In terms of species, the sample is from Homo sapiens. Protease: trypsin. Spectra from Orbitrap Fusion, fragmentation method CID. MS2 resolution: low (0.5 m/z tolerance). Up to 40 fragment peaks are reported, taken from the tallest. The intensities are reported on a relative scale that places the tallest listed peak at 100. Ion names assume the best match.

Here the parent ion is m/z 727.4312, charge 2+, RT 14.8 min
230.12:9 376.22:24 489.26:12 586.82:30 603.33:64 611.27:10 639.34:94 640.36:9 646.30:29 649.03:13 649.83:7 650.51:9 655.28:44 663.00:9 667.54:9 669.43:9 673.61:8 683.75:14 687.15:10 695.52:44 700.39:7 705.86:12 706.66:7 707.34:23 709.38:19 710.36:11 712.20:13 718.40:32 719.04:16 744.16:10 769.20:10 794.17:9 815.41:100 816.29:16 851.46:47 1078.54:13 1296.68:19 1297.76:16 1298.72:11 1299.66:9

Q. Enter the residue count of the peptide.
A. The peptide has 9 residues.

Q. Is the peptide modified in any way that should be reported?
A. Yes, it has a TMT 6/10/11-plex tag on K4 and a TMT 6/10/11-plex tag on K9.

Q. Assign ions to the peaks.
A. 376.22 is y1+ +K[TMT6plex], 489.26 is y2+ +I, 603.33 is y3+ +N, 815.41 is y5+ +PD, 586.82 is y6++ +K[TMT6plex], 655.28 is y7++ +H, 639.34 is b4+, 851.46 is b6+ +PD, 1078.54 is b8+ +NI, 700.39 is y4-H2O+, 640.36 is b4+ isotope, 816.29 is y5+ isotope

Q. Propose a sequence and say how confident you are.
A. SGHK[TMT6plex]PDNIK[TMT6plex]
Probability correct: 99%

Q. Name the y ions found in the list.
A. y1, y2, y3, y5, y6 and y7.

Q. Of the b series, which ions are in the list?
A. b4, b6 and b8.

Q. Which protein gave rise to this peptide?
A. ATP-dependent translocase ABCB1 (ABCB1, P08183), residues 381 to 389.

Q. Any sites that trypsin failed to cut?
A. No missed cleavages.